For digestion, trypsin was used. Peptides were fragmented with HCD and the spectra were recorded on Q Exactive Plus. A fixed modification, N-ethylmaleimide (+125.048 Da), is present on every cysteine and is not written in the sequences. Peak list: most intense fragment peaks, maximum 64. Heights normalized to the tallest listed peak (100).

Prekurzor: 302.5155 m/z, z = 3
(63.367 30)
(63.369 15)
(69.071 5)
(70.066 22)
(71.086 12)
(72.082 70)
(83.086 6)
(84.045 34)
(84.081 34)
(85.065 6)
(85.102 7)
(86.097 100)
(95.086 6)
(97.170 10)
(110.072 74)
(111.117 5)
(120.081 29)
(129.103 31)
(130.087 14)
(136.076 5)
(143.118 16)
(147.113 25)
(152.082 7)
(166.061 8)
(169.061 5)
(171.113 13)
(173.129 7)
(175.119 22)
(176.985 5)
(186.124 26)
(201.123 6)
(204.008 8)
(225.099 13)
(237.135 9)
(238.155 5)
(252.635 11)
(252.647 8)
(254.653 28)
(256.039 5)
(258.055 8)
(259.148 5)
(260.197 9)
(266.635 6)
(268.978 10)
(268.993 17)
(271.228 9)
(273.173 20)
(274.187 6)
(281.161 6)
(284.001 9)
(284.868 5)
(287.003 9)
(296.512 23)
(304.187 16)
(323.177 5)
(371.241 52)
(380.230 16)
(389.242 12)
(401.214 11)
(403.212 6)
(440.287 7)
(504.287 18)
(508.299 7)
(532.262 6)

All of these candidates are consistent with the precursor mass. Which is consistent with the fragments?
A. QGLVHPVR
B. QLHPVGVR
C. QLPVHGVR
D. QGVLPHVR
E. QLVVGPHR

A: QGLVHPVR. Tally of matched b and y ions: 8 for A, 3 for B, 3 for C, 5 for D and 3 for E.

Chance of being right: 0.99
Ion assignments:
175.119 y1 +R
274.187 y2 +V
371.241 y3 +P
186.124 y3^2
508.299 y4 +H
254.653 y4^2
304.187 y5^2 +V
389.242 y7^2 +GL
169.061 b2-NH3
281.161 b3-H2O
380.230 b4-H2O
259.148 b5-H2O^2
296.512 precursor-H2O^3
143.118 int GL-CO
171.113 int GL
237.135 int VH
70.066 imm P
72.082 imm V
84.045 imm Q-NH3
86.097 imm L/I
110.072 imm H